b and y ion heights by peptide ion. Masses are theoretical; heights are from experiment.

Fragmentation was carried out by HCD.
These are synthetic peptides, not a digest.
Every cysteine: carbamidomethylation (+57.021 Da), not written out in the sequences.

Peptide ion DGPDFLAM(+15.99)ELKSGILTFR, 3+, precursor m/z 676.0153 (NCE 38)
> 173.056 300 = b2
> 175.119 1400 = y1
> 270.108 1700 = b3
> 322.187 600 = y2
> 385.135 900 = b4
> 423.235 1500 = y3
> 461.279 800 = y8++
> 517.821 400 = y9++
> 532.204 400 = b5
> 536.319 2000 = y4
> 582.343 300 = y10++
> 649.403 500 = y5
> 655.860 1200 = y11++
> 691.379 2200 = y12++
> 706.425 3601 = y6
> 747.921 1400 = y13++
> 793.457 10000 = y7
> 821.455 600 = y14++
> 878.969 600 = y15++
> 921.552 5498 = y8
> 1034.636 2100 = y9
> 1163.678 1801 = y10
> 1310.714 300 = y11
> 1381.751 100 = y12

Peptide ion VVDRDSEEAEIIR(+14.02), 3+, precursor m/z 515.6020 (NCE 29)
> 189.135 2500 = y1
> 199.144 1300 = b2
> 302.219 2300 = y2
> 308.195 300 = y5++
> 314.171 300 = b3
> 415.303 4199 = y3
> 465.712 800 = b8++
> 501.230 300 = b9++
> 544.345 5000 = y4
> 615.382 5000 = y5
> 616.318 1200 = y10++
> 672.331 400 = b6
> 673.831 10000 = y11++
> 723.365 5898 = y12++
> 744.425 1801 = y6
> 801.374 3501 = b7
> 930.416 3201 = b8
> 1001.453 1500 = b9
> 1130.496 900 = b10

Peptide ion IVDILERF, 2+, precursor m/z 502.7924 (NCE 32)
> 166.086 400 = y1
> 213.160 1400 = b2
> 322.187 400 = y2
> 328.187 1300 = b3
> 451.230 700 = y3
> 564.314 2000 = y4
> 677.398 2200 = y5
> 792.425 10000 = y6
> 891.493 2200 = y7

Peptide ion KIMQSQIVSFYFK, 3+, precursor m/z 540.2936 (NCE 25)
> 147.113 300 = y1
> 242.186 300 = b2
> 294.181 800 = y2
> 294.662 300 = b5++
> 346.176 300 = y5++
> 358.692 1100 = b6++
> 373.227 600 = b3
> 395.710 900 = y6++
> 415.234 700 = b7++
> 452.252 200 = y7++
> 457.245 1300 = y3
> 464.768 100 = b8++
> 501.285 1000 = b4
> 508.284 300 = b9++
> 588.317 700 = b5
> 604.313 1801 = y4
> 691.345 10000 = y5
> 716.376 7202 = b6
> 790.413 8101 = y6
> 829.460 4099 = b7
> 903.497 2800 = y7
> 928.528 200 = b8
> 1031.556 100 = y8

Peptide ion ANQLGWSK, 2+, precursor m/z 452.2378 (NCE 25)
> 147.113 800 = y1
> 186.087 3301 = b2
> 234.145 2700 = y2
> 314.146 2700 = b3
> 359.698 800 = y6++
> 416.719 1200 = y7++
> 420.224 1000 = y3
> 427.230 600 = b4
> 477.246 10000 = y4
> 484.251 100 = b5
> 590.330 6499 = y5
> 670.331 100 = b6
> 718.388 5601 = y6
> 832.431 800 = y7